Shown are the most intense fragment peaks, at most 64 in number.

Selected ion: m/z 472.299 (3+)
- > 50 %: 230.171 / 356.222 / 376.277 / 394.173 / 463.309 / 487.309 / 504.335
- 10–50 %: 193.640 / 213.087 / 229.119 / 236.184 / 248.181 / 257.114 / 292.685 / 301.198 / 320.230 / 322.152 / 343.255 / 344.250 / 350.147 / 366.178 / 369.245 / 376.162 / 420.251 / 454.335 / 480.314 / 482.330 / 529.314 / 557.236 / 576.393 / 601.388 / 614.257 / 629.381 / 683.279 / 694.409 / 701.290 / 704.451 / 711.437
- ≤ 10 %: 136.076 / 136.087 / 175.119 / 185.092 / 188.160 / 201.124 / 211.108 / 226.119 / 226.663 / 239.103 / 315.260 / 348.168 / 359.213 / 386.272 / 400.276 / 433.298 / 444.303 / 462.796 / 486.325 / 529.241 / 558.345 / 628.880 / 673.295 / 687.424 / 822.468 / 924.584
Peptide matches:
* (tmt)-RLPDQLSK(tmt) (almost certain, 99%)
Modifications: a TMT 6/10/11-plex tag on the N-terminus and a TMT 6/10/11-plex tag on K8; Theoretical neutral mass: 1413.8709 Da; Backbone bonds with an ion: 5 of 7; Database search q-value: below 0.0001; Taxon: Mus musculus; Precursor neutral mass: 1413.875 Da
Matched peaks:
* 376.277 = y1
* 463.309 = y2
* 576.393 = y3
* 704.451 = y4
* 386.272 = b1
* 193.640 = b1^2
* 711.437 = b4
* 356.222 = b4^2
* 420.251 = b5^2
* 687.424 = y4-NH3
* 482.330 = b2-NH3
* 694.409 = b4-NH3
* 822.468 = b5-NH3
* 230.171 = tag ion

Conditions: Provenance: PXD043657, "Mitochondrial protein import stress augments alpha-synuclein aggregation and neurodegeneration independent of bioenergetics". Source organism: Mus musculus. Conditions of this sample: material: spinal cord, Triton X-100 insoluble fraction; extract: 0.5% Triton X-100 insoluble fraction. Digest: trypsin. These spectra were measured on Orbitrap Fusion Lumos.